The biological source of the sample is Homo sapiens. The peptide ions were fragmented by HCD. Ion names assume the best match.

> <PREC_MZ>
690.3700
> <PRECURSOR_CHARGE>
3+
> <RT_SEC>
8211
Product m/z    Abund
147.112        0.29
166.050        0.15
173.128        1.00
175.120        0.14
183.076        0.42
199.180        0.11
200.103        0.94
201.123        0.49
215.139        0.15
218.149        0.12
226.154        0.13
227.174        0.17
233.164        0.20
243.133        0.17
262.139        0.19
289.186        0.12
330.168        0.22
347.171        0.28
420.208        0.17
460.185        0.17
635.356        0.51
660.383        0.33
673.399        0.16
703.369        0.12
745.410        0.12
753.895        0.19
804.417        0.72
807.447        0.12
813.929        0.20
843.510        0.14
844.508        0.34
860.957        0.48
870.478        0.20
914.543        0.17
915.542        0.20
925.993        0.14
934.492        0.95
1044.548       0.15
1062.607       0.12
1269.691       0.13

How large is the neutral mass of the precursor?
2068.088 Da, obtained as 3 × (m/z − 1.00728).

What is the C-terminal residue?
Lysine (K).

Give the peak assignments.
y1 +K 147.112, y2 +A 218.149, y3 +A 289.186, y7 745.410, y10 +AEV 1044.548, y12 +PK 1269.691, y12²⁺ 635.356, y15²⁺ +LED 813.929, y16²⁺ +L 870.478, b2 +SL 201.123, b3 +E 330.168, y17-H2O²⁺ 925.993, b13-H2O²⁺ 703.369, a2 173.128

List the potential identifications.
SLELLEDPKAEVVDEIAAK
Conf.: almost certain, 99%

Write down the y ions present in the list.
y1, y2, y3, y7, y10, y12, y15 and y16.

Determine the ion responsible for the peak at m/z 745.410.
The signal at m/z 745.410 corresponds to y7, namely the last 7 residues (VDEIAAK), charge 1+.